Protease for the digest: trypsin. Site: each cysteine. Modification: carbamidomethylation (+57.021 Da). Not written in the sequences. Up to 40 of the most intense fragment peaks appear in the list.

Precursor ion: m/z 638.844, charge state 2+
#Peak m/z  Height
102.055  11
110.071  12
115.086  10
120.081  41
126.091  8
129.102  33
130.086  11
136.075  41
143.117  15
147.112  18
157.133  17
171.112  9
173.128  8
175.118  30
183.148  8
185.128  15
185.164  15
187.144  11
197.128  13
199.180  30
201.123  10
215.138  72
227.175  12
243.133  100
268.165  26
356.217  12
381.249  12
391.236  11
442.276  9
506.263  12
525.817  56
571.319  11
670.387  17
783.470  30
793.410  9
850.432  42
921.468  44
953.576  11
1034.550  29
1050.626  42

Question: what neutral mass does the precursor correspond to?
1275.673 Da; that is (m/z − 1.00728) times 2.

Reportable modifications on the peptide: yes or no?
Yes, namely deamidation on N9.

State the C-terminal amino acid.
Residue: lysine (K).

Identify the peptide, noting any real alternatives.
LELAGSTVN[Deamidated]LMK - 98%

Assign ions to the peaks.
147.112 y1
391.236 y3
506.263 y4
793.410 y7
850.432 y8
921.468 y9
1034.550 y10
243.133 b2
356.217 b3
129.102 y1-18
130.086 y1-17
215.138 a2
157.133 internal LA-28
173.128 internal TV-28
185.128 internal LA
201.123 internal TV
102.055 imm(E)

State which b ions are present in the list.
b2 and b3.

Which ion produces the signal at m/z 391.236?
You are looking at y3 at m/z 391.236, which corresponds to the last 3 residues (LMK), charge 1+.

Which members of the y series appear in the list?
y1, y3, y4, y7, y8, y9 and y10.

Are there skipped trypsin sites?
There are none.